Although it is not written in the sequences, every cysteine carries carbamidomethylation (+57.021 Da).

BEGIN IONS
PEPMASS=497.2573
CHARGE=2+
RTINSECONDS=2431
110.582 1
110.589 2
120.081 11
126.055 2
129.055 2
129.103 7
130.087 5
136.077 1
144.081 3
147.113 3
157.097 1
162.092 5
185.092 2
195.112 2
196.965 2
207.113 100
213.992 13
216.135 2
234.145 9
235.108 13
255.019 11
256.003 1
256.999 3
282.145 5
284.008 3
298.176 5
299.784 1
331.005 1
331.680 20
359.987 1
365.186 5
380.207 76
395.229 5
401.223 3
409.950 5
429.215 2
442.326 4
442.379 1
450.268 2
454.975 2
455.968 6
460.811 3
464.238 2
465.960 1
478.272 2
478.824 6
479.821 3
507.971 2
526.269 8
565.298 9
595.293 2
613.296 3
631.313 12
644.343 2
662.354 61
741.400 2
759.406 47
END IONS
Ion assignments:
* 207.113 = a2
* 380.207 = y7^2+
* 662.354 = y6
* 759.406 = y7
* 331.680 = y6^2+
* 235.108 = b2
* 120.081 = F immonium
* 565.298 = y5
* 234.145 = y2
* 526.269 = internal-PPSLM
* 129.103 = y1-H2O
* 298.176 = internal-PSL
* 365.186 = y3
* 395.229 = internal-PPSL
* 282.145 = internal-PPS
* 130.087 = y1-NH3
* 147.113 = y1
* 741.400 = y7-H2O
* 195.112 = internal-PP
* 185.092 = internal-PS
* 478.272 = y4
* 644.343 = y6-H2O
* 216.135 = y2-H2O
* 429.215 = b4
* 157.097 = internal-PS-CO
Proposed peptides:
1. SFPPSLMSK: 99%
Theoretical neutral mass: 992.5001 Da | Intensity explained: 79% | Backbone bonds with an ion: 7 of 8 | Protein: AF4/FMR2 family member 4 (AFF4, Q9UHB7) | Position in protein: 237-245 | Order taken from the database: S1-F2

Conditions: Organism of origin: Homo sapiens. Fragmentation technique: HCD.